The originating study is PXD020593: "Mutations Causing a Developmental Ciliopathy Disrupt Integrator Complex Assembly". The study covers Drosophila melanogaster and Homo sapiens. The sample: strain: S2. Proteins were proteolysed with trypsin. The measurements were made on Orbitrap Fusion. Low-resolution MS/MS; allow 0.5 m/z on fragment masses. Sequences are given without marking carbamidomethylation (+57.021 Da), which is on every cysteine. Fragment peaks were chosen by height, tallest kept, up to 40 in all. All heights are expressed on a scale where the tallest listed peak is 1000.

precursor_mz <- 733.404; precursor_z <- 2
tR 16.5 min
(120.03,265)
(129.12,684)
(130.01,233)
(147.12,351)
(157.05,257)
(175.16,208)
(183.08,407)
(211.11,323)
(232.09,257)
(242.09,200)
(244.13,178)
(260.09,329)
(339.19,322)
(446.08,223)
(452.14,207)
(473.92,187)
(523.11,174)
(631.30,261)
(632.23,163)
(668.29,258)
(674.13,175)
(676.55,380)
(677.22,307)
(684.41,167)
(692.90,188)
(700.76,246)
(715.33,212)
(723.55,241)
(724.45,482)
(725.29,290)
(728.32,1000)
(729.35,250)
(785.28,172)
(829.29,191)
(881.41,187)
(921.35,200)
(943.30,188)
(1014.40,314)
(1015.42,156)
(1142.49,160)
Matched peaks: [(147.12, "y1 +K"), (631.30, "y6"), (728.32, "y7 +P"), (829.29, "y8 +T"), (943.30, "y9 +N"), (1014.40, "y10 +A"), (1142.49, "y11 +Q"), (677.22, "y13^2 +PL"), (211.11, "b2 +LP"), (452.14, "b4 +LQ"), (129.12, "y1-H2O"), (183.08, "a2"), (724.45, "precursor-H2O^2"), (729.35, "y7+i"), (1015.42, "y10+i")]
Suggested sequence: LPLQANTPPGTTQK, confident
Modified residues: none | Calculated mass: 1464.7936 Da | Bonds covered: 9 of 13 | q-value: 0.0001 | Neutral mass: 1464.793 Da | Residues the ladder does not order: P9-Q13